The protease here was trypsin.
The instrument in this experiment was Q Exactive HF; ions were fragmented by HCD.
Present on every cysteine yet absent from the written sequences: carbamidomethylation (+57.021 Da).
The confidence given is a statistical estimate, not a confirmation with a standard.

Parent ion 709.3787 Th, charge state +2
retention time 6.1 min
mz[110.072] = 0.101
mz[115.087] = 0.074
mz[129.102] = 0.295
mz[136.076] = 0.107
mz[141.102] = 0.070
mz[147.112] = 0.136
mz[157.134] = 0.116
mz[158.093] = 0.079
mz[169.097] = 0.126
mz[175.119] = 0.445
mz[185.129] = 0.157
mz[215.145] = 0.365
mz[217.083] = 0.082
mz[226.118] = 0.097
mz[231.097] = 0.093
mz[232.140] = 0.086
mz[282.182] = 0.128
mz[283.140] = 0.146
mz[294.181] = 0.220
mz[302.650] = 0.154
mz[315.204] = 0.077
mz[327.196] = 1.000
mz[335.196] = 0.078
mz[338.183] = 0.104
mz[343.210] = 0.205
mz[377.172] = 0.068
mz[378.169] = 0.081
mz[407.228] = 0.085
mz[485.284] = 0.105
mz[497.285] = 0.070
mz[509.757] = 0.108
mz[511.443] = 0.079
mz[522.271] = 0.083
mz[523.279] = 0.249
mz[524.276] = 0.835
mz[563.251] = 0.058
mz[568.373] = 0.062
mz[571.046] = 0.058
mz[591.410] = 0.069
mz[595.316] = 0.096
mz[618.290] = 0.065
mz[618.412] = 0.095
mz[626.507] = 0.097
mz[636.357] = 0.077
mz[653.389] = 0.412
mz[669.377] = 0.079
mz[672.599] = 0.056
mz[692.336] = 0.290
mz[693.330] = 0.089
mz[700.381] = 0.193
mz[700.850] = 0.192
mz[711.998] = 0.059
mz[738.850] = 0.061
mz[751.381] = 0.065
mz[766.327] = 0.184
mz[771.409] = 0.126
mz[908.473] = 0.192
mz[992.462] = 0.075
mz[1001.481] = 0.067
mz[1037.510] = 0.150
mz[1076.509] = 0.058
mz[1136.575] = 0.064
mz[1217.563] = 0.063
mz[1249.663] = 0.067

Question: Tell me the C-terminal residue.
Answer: Arginine, i.e. R.

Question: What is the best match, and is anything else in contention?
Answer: {"APLVEHASQPNVR": 0.90}

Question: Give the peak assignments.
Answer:
175.119	y1+ +R
485.284	y4+ +PNV
700.381	y6+ +SQ
771.409	y7+ +A
908.473	y8+ +H
1037.510	y9+ +E
1136.575	y10+ +V
1249.663	y11+ +L
169.097	b2+ +AP
282.182	b3+ +L
158.093	y1-NH3+
141.102	a2+
110.072	immonium H

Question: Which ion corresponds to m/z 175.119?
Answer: m/z 175.119 = y1+; the last residue (R), charge 1+.

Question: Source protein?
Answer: Symplekin (LOC100836703, I1GQU7), residues 1188 to 1200.

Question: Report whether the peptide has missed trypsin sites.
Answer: Missed sites: 0.